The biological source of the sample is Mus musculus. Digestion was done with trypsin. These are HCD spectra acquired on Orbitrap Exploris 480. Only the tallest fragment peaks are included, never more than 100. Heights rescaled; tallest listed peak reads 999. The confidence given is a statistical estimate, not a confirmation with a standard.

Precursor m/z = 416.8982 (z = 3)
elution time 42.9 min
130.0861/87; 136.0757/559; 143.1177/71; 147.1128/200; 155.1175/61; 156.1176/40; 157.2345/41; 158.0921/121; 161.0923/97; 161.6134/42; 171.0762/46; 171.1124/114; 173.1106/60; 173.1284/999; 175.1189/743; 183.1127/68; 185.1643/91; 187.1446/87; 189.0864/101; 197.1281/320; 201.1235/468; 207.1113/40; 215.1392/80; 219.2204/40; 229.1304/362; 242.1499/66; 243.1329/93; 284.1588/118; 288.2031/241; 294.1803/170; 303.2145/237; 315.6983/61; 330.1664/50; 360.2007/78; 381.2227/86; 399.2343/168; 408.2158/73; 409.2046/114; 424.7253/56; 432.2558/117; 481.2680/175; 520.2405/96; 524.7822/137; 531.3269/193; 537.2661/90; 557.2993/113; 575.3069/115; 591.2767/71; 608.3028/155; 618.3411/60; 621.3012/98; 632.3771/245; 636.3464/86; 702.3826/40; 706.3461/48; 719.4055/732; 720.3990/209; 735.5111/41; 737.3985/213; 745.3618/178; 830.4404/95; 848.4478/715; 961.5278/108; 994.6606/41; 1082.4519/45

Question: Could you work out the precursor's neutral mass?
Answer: Using (m/z − 1.00728) × 3, the mass is 1247.673 Da.

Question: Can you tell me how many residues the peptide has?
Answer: The peptide is 11 residues long.

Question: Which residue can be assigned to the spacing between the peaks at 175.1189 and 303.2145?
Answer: Subtraction gives 128.0956, which matches the residue mass of lysine (K) (128.0950).

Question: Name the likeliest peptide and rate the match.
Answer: VTSLESTVEKR - firm, 99%

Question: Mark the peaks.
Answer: y1-NH3 = 158.0921; int TS-CO = 161.0923; int TS-H2O = 171.0762; a2 = 173.1284; y1 = 175.1189; b2-H2O = 183.1127; int TS = 189.0864; b2 = 201.1235; int LE-CO = 215.1392; int LE = 243.1329; y2 = 303.2145; int SLE = 330.1664; y6^2 = 360.2007; y7^2 = 424.7253; y3 = 432.2558; y8^2 = 481.2680; y9^2 = 524.7822; y4 = 531.3269; y10^2 = 575.3069; y5 = 632.3771; y6-NH3 = 702.3826; y6 = 719.4055; y7-H2O = 830.4404; y7 = 848.4478; y8 = 961.5278

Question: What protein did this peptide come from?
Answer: C-type lectin domain family 10 member A (Clec10a, P49300), residues 121 to 131.

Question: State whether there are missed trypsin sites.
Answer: Yes, 1: after K10.

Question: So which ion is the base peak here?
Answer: m/z 173.1284: a2, the first 2 residues (VT), charge 1+, minus CO.

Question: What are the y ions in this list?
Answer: y1, y2, y3, y4, y5, y6, y7, y8, y9 and y10.